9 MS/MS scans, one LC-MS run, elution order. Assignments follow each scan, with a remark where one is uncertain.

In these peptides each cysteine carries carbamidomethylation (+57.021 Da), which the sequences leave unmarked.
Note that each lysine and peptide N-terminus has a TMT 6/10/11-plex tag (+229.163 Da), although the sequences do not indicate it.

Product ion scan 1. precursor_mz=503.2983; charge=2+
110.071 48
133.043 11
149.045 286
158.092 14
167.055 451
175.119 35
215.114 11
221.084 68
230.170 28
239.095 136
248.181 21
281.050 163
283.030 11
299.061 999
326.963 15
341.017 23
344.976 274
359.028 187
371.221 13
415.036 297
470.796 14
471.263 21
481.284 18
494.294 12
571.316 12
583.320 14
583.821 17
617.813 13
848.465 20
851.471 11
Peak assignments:
175.119: y1
158.092: y1-NH3
215.114: y2-NH3
494.294: prec-H2O++
230.170: cleaved tag
Best candidate: TQTLTGR
Conf.: tentative
Alternatives: none

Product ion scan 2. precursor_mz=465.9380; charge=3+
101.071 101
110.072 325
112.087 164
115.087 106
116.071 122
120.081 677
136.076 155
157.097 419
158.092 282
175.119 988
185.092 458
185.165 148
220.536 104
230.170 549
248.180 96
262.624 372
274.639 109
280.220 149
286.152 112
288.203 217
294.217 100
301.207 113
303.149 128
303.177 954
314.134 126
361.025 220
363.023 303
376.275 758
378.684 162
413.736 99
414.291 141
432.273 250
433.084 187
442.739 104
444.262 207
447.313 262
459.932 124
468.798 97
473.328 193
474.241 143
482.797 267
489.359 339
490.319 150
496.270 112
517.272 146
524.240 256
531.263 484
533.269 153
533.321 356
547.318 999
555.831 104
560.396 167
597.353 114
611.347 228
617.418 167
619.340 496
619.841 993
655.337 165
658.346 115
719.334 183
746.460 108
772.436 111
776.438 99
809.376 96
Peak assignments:
175.119: y1
303.177: y2
533.269: y4
809.376: y6
294.217: b1++
432.273: b3++
482.797: b4++
547.318: b5++
611.347: b6++
158.092: y1-NH3
286.152: y2-NH3
459.932: prec-H2O+++
101.071: immonium Q
112.087: immonium R-NH3
120.081: immonium F
230.170: cleaved tag
Best candidate: KFETEQR
Conf.: confident
Alternatives: none

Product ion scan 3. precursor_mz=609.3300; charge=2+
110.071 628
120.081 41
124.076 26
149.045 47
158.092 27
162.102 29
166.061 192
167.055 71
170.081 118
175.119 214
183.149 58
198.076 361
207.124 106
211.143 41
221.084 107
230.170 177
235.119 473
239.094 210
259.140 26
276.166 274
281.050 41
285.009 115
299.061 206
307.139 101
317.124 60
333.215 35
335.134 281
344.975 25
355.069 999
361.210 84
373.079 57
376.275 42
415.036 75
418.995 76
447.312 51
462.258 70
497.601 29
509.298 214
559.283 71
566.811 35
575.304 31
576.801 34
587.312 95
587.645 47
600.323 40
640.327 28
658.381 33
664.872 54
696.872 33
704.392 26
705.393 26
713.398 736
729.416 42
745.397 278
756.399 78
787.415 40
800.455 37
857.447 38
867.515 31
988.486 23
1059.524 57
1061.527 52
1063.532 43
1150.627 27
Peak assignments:
175.119: y1
756.399: y7
857.447: y8
361.210: b1
462.258: b2
658.381: b4
729.416: b5
800.455: b6
158.092: y1-NH3
333.215: a1
600.323: prec-H2O++
230.170: cleaved tag
Best candidate: MTPVAANER
Conf.: fairly confident
Alternatives: none

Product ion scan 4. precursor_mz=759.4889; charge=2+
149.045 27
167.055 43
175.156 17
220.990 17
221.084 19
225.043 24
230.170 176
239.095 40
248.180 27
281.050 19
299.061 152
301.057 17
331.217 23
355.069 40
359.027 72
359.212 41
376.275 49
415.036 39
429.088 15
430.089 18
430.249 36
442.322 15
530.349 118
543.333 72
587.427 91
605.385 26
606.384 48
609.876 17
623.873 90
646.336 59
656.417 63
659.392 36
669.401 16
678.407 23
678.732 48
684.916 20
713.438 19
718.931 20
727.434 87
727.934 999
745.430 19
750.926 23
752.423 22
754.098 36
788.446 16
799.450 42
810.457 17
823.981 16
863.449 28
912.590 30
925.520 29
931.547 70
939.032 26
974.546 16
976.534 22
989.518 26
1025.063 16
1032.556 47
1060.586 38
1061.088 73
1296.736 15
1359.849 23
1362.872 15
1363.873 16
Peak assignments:
376.275: y1
606.384: y3
931.547: y6
587.427: b1
912.590: b4
230.170: cleaved tag
Best candidate: KPLDVMK
Conf.: leaning
Alternatives: none
Likely co-fragmented peptide: EALLGM[Oxidation]EPGK (2+, m/z 759.94): b2 430.249, y3 530.349, b3 543.333, b4 656.417, y4 659.392, b5 713.438, y6 863.449, y7 976.534, b7 989.518

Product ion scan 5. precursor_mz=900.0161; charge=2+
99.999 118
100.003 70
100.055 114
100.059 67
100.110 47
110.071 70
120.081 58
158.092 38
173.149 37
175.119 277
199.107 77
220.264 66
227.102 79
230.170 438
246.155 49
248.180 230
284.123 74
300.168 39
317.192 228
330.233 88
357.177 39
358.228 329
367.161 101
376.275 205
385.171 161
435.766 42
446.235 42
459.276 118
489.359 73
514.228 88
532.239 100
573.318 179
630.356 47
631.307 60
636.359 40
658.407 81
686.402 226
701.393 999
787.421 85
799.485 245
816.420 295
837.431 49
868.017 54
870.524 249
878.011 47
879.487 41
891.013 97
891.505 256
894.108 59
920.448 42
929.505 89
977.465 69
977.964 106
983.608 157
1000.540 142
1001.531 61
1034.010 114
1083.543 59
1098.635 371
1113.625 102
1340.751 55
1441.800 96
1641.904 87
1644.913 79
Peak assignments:
175.119: y1
246.155: y2
317.192: y3
446.235: y4
630.356: y6
701.393: y7
1340.751: y13
1441.800: y14
358.228: b1
459.276: b2
1098.635: b8
158.092: y1-NH3
300.168: y3-NH3
330.233: a1
891.013: prec-H2O++
891.505: prec-NH3++
230.170: cleaved tag
Best candidate: QTDLLALNAAIEAAR
Conf.: confident
Alternatives: none

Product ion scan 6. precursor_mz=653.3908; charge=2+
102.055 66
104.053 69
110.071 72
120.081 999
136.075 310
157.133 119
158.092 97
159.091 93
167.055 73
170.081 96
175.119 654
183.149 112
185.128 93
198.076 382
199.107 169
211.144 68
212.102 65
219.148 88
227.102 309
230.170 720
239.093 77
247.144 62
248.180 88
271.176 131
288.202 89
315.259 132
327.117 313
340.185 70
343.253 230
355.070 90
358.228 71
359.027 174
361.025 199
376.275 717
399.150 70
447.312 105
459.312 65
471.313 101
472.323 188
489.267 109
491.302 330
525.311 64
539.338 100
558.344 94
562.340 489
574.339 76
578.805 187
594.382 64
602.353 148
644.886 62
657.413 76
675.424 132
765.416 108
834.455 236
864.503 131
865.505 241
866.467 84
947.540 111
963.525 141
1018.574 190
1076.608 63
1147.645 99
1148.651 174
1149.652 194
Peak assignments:
175.119: y1
288.202: y2
472.323: y4
963.525: y8
343.253: b1
471.313: b2
558.344: b3
834.455: b5
947.540: b6
1018.574: b7
158.092: y1-NH3
271.176: y2-NH3
315.259: a1
102.055: immonium E
120.081: immonium F
230.170: cleaved tag
Best candidate: LQSFELALR
Conf.: confident
Alternatives: none

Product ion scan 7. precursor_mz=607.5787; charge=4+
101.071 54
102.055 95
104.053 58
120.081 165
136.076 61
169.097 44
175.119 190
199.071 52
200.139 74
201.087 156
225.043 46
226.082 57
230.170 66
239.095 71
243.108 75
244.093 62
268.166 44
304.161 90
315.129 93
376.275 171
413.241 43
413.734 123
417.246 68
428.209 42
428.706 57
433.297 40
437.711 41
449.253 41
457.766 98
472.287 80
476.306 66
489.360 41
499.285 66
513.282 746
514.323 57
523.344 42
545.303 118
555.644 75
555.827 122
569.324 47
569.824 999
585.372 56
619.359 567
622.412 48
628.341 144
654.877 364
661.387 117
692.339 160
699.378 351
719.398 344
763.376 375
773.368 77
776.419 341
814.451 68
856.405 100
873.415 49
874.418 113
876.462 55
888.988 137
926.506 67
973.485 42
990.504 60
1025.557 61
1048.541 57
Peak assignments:
175.119: y1
304.161: y2
417.246: y3
545.303: y4
692.339: y5
763.376: y6
876.462: y7
990.504: y8
413.734: b5++
449.253: b6++
1025.557: b7
513.282: b7++
569.824: b8++
619.359: b9++
654.877: b10++
719.398: b11++
776.419: b12++
628.341: y5-CH4SO
699.378: y6-CH4SO
926.506: y8-CH4SO
973.485: y8-NH3
201.087: int(AE)
226.082: int(EN-H2O)
244.093: int(EN)
315.129: int(DAQ)
413.241: int(LVAE)
101.071: immonium Q
102.055: immonium E
104.053: immonium M
230.170: cleaved tag
Best candidate: RPEVDAQLVAENIAM[Oxidation]QLER
Conf.: confident
Alternatives: none
Likely co-fragmented peptide: GVQFIGAGYDIPSIR (3+, m/z 608.01): y4 472.287, y5 585.372, b4 661.387, y10 1048.541

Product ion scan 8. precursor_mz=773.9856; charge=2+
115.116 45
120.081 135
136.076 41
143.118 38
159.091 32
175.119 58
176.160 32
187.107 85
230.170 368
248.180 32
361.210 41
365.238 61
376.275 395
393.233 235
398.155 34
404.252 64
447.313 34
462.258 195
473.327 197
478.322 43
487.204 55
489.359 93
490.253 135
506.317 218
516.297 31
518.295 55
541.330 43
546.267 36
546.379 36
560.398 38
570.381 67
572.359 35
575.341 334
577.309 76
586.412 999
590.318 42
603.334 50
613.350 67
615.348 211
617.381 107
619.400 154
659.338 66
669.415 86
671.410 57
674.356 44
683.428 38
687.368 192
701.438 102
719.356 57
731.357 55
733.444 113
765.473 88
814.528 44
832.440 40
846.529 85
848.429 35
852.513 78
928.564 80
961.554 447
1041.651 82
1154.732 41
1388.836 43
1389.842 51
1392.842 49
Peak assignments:
376.275: y1
489.359: y2
586.412: y3
701.438: y4
814.528: y5
928.564: y6
1041.651: y7
1154.732: y8
393.233: b1
506.317: b2
619.400: b3
733.444: b4
846.529: b5
961.554: b6
683.428: y4-H2O
365.238: a1
478.322: a2
765.473: prec-NH3++
136.076: immonium Y
230.170: cleaved tag
Best candidate: YILNIDPLK
Conf.: confident
Alternatives: none

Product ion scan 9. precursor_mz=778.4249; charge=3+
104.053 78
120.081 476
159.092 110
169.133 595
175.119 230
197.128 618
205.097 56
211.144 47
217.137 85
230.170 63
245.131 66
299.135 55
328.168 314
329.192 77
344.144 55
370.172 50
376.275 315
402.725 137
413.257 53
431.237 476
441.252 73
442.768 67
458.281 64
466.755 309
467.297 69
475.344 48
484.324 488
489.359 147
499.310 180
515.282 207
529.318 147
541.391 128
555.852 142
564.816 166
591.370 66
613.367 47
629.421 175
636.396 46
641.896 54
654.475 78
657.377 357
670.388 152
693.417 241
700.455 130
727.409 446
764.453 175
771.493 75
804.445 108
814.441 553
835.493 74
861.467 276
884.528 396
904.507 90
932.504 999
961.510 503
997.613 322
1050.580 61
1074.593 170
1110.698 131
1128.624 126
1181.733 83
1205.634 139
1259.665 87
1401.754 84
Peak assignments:
175.119: y1
484.324: y4
613.367: y5
670.388: y6
727.409: y7
814.441: y8
961.510: y9
1074.593: y10
1205.634: y11
1401.754: y13
458.281: b2
529.318: b3
657.377: b4
804.445: b5
861.467: b6
932.504: b7
1128.624: b9
1259.665: b10
467.297: y4-NH3
904.507: a7
169.133: int(PV-CO)
197.128: int(PV)
205.097: int(FG)
211.144: int(PL)
217.137: int(ML-CO)
245.131: int(ML)
328.168: int(PVM)
441.252: int(PVML)
104.053: immonium M
120.081: immonium F
230.170: cleaved tag
Best candidate: DLAQFGAPVMLFSGGEPLVR
Conf.: confident
Alternatives: none

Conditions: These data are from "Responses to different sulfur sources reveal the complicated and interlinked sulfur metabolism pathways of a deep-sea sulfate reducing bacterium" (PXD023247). Sample species: Oceanidesulfovibrio marinus. The sample: run type: fraction series; strain: CS1; material: cells. Proteins were cut into peptides with trypsin. Mass spectrometer: Q Exactive Plus. Fragmentation method: HCD.